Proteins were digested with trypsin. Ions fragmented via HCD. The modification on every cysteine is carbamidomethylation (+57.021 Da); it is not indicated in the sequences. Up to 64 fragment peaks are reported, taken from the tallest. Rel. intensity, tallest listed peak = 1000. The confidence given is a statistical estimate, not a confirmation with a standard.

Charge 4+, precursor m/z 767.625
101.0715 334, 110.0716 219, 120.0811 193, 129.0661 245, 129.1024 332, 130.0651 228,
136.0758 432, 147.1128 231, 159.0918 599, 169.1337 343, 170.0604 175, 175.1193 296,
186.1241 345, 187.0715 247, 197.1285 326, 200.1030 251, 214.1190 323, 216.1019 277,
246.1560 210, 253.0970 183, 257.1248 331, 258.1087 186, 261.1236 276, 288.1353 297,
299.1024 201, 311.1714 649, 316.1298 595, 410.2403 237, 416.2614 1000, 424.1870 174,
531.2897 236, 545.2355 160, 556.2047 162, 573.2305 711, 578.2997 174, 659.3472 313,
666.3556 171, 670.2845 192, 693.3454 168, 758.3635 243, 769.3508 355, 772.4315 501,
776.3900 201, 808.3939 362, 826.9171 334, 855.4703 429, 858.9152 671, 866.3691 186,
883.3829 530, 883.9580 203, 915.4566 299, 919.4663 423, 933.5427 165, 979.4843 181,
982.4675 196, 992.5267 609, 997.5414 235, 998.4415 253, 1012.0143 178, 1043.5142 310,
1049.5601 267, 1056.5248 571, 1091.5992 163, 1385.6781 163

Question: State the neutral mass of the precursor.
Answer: By the relation M = (m/z − 1.00728) × 4, M is 3066.471 Da.

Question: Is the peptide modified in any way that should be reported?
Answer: Yes, specifically oxidation on M21.

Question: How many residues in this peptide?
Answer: It has 28 residues.

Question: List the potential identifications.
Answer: WEAGEPVNVGAQLTTETEVHM[Oxidation]LQDGIAR
Confidence in the match: very strong, 99%

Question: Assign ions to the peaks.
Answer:
101.0715 → immonium Q
110.0716 → immonium H
129.0661 → internal-AG
159.0918 → immonium W
169.1337 → internal-PV-CO
175.1193 → y1+
186.1241 → internal-VN-CO
187.0715 → internal-GE
197.1285 → internal-PV
200.1030 → internal-AQ
214.1190 → internal-VN
246.1560 → y2+
257.1248 → internal-GAQ
258.1087 → internal-EAG
288.1353 → a2+
311.1714 → internal-PVN
316.1298 → b2+
410.2403 → internal-PVNV
416.2614 → y4+
531.2897 → y5+
545.2355 → a5+
573.2305 → b5+
578.2997 → y10++
659.3472 → y6+
670.2845 → b6+
693.3454 → y12++
769.3508 → b7+
772.4315 → y7+
776.3900 → y14-CH4SO++
808.3939 → y14++
826.9171 → y15-CH4SO++
855.4703 → y8-CH4SO+
858.9152 → y15++
866.3691 → b8-NH3+
915.4566 → y16++
919.4663 → y8+
979.4843 → y17++
982.4675 → b9+
992.5267 → y9-CH4SO+
1043.5142 → y19++
1056.5248 → y9+
1091.5992 → y10-CH4SO+
1385.6781 → y12+